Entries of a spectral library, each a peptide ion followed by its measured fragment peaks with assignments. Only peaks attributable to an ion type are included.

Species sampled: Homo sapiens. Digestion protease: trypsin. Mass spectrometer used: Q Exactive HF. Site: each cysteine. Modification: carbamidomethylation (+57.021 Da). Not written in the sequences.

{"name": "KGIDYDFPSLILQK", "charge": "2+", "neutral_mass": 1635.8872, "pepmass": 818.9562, "ms2": [[120.081, 6493, "Imm-F"], [129.103, 9999, "y1-H2O"], [130.087, 5200, "y1-NH3"], [136.076, 9594, "Imm-Y"], [147.114, 5917, "y1"], [257.161, 1050, "y2-H2O"], [258.146, 2649, "y2-NH3"], [275.173, 1660, "y2"], [388.259, 1645, "y3"], [414.235, 1050, "b4"], [839.392, 1629, "b7"], [1005.485, 1160, "b9-H2O"], [1023.492, 1377, "b9"], [1136.568, 3347, "b10"], [1249.644, 2231, "b11"], [1362.708, 1142, "b12"]]}
ID confidence: 0.99

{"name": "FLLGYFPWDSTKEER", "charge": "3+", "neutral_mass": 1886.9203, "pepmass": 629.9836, "ms2": [[120.081, 9999, "Imm-F"], [136.076, 4484, "Imm-Y"], [159.092, 2566, "Imm-W"], [175.120, 1997, "y1"], [193.097, 679, "internal-GY-CO"], [221.094, 588, "internal-GY"], [233.166, 5463, "a2"], [256.148, 511, "internal-PW-CO"], [261.162, 2279, "b2"], [284.142, 575, "internal-PW"], [304.164, 692, "y2"], [334.177, 1348, "internal-LGY"], [399.170, 476, "internal-PWD"], [525.752, 698, "y8^2"], [574.275, 4648, "y9^2"], [647.810, 1449, "y10^2"], [749.387, 1423, "y6"], [757.849, 675, "y12^2"], [814.392, 395, "y13^2"], [864.411, 1534, "y7"], [1050.485, 1586, "y8"], [1147.543, 5829, "y9"], [1294.620, 370, "y10"]]}
ID confidence: 0.99

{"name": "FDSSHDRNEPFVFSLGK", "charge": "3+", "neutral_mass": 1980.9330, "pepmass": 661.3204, "ms2": [[110.072, 1651, "Imm-H"], [120.081, 9999, "Imm-F"], [129.103, 4606, "y1-H2O"], [130.087, 1704, "y1-NH3"], [147.114, 2323, "y1"], [204.135, 2898, "y2"], [235.109, 1382, "a2"], [263.105, 1133, "b2"], [404.254, 963, "y4"], [544.724, 886, "b9^2"], [551.324, 915, "y5"], [593.250, 1146, "b10^2"], [666.788, 1238, "b11^2"], [716.319, 1038, "b12^2"], [894.508, 1039, "y8"]]}
ID confidence: 0.99